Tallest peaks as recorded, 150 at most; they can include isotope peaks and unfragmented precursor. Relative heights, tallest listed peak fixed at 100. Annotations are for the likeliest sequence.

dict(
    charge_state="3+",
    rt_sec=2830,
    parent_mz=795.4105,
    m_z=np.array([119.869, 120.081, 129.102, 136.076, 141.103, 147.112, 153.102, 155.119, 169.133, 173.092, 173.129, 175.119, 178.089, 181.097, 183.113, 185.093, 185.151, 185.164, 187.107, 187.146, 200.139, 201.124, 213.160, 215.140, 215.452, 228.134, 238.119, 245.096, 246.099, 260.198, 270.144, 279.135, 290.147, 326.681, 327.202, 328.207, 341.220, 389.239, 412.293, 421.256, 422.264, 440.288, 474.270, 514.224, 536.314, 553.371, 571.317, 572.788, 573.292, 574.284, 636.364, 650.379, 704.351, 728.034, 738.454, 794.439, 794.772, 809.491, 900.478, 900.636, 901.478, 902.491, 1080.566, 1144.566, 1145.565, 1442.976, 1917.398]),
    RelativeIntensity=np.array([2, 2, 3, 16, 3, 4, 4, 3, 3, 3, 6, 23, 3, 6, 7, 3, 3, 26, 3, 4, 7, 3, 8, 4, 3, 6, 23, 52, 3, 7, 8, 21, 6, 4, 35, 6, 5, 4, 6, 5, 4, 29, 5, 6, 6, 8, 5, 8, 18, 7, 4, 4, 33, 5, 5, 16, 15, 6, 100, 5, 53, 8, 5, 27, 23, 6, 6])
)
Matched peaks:
m/z 175.119: y1 +R
m/z 290.147: y2 +D
m/z 474.270: y4 +AL
m/z 704.351: y6 +TE
m/z 900.478: y8 +PV
m/z 1144.566: y10 +PM(+15.99)
m/z 572.788: y10++
m/z 213.160: b2 +VI
m/z 327.202: b3 +N
m/z 440.288: b4 +I
m/z 553.371: b5 +I
m/z 738.454: b7 +NA
m/z 809.491: b8 +A
m/z 1080.566: y10-CH4SO
m/z 185.164: a2
m/z 412.293: a4
m/z 173.129: internal VT-CO
m/z 183.113: internal VT-H2O
m/z 185.093: internal SP
m/z 200.139: internal IN-CO
m/z 201.124: internal VT
m/z 228.134: internal IN
m/z 245.096: internal PM(+15.99)
m/z 341.220: internal INI
m/z 246.099: internal PM(+15.99) M+1
m/z 328.207: b3 M+1
m/z 901.478: y8 M+1
m/z 1145.565: y10 M+1
Proposed peptide: VINIINAAQESSPM(+15.99)PVTEALDR (prob. 0.99)
Modifications: oxidation on M14
Formula: C101H170N28O36S
Calculated monoisotopic mass: 2383.2053 Da
Source protein: High affinity cAMP-specific and IBMX-insensitive 3',5'-cyclic phosphodiesterase 8A (PDE8A, O60658)
Protein's organism: Homo sapiens

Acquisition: The biological material was derived from Homo sapiens. Digestion was done with trypsin. For these spectra the fragmentation method was HCD.